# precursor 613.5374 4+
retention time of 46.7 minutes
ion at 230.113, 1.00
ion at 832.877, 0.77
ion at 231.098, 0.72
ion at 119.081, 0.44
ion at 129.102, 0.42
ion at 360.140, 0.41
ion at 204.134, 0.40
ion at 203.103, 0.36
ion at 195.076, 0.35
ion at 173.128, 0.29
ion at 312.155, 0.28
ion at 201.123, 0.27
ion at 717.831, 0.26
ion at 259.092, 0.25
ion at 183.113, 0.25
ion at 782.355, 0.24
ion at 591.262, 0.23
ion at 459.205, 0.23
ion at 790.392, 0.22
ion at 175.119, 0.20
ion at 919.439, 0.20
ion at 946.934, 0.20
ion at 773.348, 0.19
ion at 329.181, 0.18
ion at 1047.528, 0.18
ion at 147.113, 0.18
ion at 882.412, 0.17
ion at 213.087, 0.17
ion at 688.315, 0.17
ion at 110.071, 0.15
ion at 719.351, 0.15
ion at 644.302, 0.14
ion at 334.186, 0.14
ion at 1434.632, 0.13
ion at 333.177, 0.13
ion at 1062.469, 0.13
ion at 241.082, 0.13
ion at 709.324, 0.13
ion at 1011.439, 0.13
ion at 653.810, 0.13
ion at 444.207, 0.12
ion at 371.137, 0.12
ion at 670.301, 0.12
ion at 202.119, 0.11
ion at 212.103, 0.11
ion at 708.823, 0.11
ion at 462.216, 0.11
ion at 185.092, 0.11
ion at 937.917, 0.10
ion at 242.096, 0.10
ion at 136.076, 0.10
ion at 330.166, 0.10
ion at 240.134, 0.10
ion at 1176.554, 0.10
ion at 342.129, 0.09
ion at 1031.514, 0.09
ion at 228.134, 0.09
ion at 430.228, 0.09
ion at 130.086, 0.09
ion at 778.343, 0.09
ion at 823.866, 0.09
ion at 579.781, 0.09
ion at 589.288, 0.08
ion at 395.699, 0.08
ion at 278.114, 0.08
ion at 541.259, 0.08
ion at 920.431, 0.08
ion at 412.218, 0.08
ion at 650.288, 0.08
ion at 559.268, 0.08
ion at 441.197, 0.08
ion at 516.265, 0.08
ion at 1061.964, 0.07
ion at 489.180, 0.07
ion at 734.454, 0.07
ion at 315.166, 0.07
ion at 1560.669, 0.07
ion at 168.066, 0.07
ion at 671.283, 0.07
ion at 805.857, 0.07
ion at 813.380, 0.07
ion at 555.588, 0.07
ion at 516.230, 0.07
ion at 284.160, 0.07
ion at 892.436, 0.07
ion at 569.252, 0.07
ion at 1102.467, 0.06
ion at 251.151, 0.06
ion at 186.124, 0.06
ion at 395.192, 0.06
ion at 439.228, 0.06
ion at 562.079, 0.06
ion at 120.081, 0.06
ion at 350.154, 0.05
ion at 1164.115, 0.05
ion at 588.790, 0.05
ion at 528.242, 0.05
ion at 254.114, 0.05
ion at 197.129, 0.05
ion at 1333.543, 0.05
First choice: TQVTEEVTEEEEKEAKEEEGK 99%
Modifications: none | Elemental formula: C100H163N25O46 | Monoisotopic mass: 2450.1184 Da | Error: +0.9 ppm | Measured neutral mass: 2450.120 Da
Marked peaks: {"y1-H2O": 129.10, "y1-NH3": 130.09, "y1": 147.11, "int VT-CO": 173.13, "int VT-H2O": 183.11, "y2-H2O": 186.12, "int VT": 201.12, "a2": 202.12, "int TE-CO": 203.10, "y2": 204.13, "b2-H2O": 212.10, "b2-NH3": 213.09, "int QV": 228.13, "b2": 230.11, "int TE": 231.10, "int EE-H2O": 241.08, "int EE": 259.09, "b3-NH3": 312.16, "y3-H2O": 315.17, "b3": 329.18, "int VTE": 330.17, "y3": 333.18, "int TEE-H2O": 342.13, "int TEE": 360.14, "y7++": 395.70, "b4-H2O": 412.22, "b4": 430.23, "y4-H2O": 444.21, "int VTEE": 459.21, "y4": 462.22, "int TEEE": 489.18, "int EEEK": 516.23, "b5-H2O": 541.26, "y14+++": 555.59, "b5": 559.27, "y10-H2O++": 579.78, "y10++": 588.79, "y5": 591.26, "y11-H2O++": 644.30, "b6-H2O": 670.30, "b6-NH3": 671.28, "b6": 688.32, "y12-H2O++": 708.82, "y12-NH3++": 709.32, "y12++": 717.83, "y6": 719.35, "y13-H2O++": 773.35, "y13++": 782.36, "y7": 790.39, "y14-H2O++": 823.87, "y14++": 832.88, "y15++": 882.41, "y8": 919.44, "y16-H2O++": 937.92, "y16++": 946.93, "y17++": 1011.44, "y9": 1047.53, "y18++": 1061.96, "y18++ M+1": 1062.47}

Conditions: Organism of origin: Homo sapiens. Recorded for this sample: clinical group: histologically normal; time: adult; material: spinal cord; extract: SDS-PAGE gel protein fractionation; method: gel fractionation, LTQ Orbitrap Elite; fraction: 04. Precursors were fragmented using HCD.